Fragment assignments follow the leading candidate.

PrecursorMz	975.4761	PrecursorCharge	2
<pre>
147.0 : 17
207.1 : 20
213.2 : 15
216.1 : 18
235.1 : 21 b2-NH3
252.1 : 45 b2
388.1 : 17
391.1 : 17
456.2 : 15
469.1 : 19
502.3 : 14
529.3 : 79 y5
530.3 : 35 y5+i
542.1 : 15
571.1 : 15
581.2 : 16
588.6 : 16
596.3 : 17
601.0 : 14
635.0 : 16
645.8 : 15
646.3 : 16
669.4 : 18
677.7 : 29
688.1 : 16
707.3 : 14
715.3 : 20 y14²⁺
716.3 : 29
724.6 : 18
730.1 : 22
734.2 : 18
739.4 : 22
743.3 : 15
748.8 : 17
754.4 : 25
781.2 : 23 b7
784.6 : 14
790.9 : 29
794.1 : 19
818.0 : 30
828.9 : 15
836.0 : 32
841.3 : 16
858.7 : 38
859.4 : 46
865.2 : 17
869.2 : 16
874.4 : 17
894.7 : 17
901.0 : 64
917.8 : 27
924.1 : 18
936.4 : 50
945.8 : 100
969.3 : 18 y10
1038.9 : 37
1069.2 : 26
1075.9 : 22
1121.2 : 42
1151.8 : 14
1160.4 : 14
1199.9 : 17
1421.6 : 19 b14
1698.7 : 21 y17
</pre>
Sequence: HNPDGIFLSNGPGDPSAVR
Probability: 90%
Monoisotopic mass: 1948.9391 Da | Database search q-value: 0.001 | Protein match: Carbamoyl phosphate synthase small chain (carA, Q112P0) | Observed mass: 1948.938 Da

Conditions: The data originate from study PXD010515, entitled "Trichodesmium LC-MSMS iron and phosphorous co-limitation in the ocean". The material is from Trichodesmium erythraeum IMS101. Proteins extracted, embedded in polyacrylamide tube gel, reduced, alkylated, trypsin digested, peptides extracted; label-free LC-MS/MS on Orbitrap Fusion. Sample conditions: strain: IMS101. The protease used was trypsin. The data come from Orbitrap Fusion. Fragment masses are of low resolution, good to about 0.5 m/z.